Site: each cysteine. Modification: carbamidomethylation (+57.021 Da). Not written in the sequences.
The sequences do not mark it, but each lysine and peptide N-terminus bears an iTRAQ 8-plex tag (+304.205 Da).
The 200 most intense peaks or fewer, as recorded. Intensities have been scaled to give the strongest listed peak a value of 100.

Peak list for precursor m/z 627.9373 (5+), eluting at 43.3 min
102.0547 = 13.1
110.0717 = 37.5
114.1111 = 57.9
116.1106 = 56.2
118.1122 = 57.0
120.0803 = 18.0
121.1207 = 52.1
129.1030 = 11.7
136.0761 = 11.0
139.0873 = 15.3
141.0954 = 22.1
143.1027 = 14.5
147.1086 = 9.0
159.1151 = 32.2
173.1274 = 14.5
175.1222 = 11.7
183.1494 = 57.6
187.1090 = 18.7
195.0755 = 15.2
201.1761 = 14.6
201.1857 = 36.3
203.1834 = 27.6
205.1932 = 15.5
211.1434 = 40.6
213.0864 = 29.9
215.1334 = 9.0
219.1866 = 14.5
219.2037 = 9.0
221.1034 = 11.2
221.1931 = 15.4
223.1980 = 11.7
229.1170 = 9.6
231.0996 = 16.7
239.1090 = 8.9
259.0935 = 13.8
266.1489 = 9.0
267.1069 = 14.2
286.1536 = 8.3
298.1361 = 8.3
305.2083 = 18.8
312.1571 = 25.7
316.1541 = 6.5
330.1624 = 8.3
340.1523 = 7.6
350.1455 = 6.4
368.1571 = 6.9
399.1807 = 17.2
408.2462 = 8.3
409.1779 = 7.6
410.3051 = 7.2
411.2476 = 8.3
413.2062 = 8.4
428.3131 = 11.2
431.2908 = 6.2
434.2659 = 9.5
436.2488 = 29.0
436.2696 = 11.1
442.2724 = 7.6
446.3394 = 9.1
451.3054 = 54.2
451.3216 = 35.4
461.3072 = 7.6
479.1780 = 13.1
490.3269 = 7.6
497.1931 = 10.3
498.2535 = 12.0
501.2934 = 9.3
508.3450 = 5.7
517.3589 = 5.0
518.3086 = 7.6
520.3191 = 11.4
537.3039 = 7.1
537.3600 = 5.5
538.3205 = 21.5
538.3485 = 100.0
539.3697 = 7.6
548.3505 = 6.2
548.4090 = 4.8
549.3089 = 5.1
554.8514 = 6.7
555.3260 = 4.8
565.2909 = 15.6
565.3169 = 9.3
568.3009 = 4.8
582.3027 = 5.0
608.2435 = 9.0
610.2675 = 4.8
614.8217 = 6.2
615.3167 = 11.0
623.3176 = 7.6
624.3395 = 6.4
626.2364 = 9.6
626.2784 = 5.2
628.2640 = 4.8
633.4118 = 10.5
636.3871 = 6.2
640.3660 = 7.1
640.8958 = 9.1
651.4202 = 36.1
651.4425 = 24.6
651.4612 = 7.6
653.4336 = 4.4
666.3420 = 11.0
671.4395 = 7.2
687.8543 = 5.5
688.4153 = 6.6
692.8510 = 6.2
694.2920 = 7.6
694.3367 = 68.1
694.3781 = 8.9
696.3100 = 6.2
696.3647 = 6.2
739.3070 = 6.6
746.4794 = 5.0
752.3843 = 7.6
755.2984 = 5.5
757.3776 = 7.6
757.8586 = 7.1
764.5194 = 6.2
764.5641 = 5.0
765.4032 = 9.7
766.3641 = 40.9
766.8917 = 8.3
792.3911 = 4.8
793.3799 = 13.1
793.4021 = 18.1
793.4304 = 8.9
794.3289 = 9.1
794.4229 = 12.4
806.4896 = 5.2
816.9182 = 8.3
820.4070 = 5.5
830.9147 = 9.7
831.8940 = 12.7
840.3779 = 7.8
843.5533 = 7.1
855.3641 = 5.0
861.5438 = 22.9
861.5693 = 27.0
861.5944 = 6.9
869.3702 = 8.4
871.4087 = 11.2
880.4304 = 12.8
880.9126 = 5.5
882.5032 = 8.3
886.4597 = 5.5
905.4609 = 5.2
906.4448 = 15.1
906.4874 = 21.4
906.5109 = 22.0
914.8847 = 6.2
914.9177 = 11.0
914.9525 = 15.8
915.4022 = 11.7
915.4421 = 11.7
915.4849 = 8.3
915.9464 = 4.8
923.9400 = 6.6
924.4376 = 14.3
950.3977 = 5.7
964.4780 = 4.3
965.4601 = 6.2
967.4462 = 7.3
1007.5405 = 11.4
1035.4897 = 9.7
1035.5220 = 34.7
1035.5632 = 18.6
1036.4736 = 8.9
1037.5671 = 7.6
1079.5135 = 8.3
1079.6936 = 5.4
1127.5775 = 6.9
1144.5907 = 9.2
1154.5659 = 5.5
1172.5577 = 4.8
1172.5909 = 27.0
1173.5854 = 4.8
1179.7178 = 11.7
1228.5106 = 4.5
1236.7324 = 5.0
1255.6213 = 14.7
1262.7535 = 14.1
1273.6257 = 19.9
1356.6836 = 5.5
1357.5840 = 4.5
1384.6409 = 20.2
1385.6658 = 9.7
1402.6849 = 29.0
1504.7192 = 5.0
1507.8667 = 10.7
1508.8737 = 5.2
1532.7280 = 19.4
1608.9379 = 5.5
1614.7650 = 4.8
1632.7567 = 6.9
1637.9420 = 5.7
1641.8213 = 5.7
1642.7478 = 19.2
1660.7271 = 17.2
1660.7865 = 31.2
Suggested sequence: MEEVLEHTEEEVSVETVPILSK (secure)
Modified residues: only the fixed ones | Molecular formula: C123[13C]14H227N31[15N]2O47S | Calculated monoisotopic mass: 3134.6518 Da | Intensity explained: 39% | Cleavages seen: 18 of 21 | From protein: A kinase-anchoring proteins AKAP-5 and AKAP-12 calmodulin (CaM)-binding domain-containing protein (AKAP12, A0ABI7Y1Y1) | Position in protein: 1137-1158 | Protein's organism: Felis catus | Precursor neutral mass: 3134.650 Da | Order not fixed by the main ion series: V14-V17
Annotated peaks:
ion	m/z
y2	538.3485
b3	694.3367
tag reporter	114.1111
tag reporter	118.1122
tag reporter	116.1106
tag reporter	121.1207
b10^2+	766.3641
Imm-H	110.0717
y1	451.3216
b6	1035.5220
b11	1660.7865
b1	436.2488
b9	1402.6849
b7	1172.5909
y5	861.5693
int VET-H2O	312.1571
y3	651.4425
b5	906.4874
b9-H2O	1384.6409
b8	1273.6257
b11-H2O	1642.7478
b4	793.4021
b2	565.2909
b8-H2O	1255.6213
b13^2+ isotope	924.4376
Imm-E	102.0547
b12^2+	880.4304
a6	1007.5405
b12-H2O^2+	871.4087
a3	666.3420
b13-H2O^2+	914.9177
y3-H2O	633.4118
a7	1144.5907
b16-H2O^2+	1079.5135
int VET	330.1624
a2	537.3039
y5-H2O	843.5533
int EHT	368.1571
b13^2+	923.9400
int EHT-H2O	350.1455
p-H2O^5+	624.3395
y4	764.5194
y5^2+	431.2908
y9-H2O^2+	636.3871
b9-H2O^2+	692.8510
b7-H2O	1154.5659
b7 isotope	1173.5854
b14-H2O^2+	964.4780

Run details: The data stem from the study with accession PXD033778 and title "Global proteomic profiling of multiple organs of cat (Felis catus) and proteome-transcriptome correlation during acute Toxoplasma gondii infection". The sample was prepared from Felis catus. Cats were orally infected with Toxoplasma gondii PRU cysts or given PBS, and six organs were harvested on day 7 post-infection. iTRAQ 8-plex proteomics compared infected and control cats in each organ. The sample: time: 7 days post-infection. The peptides come from proteins digested with trypsin. Instrument of acquisition: TripleTOF 5600.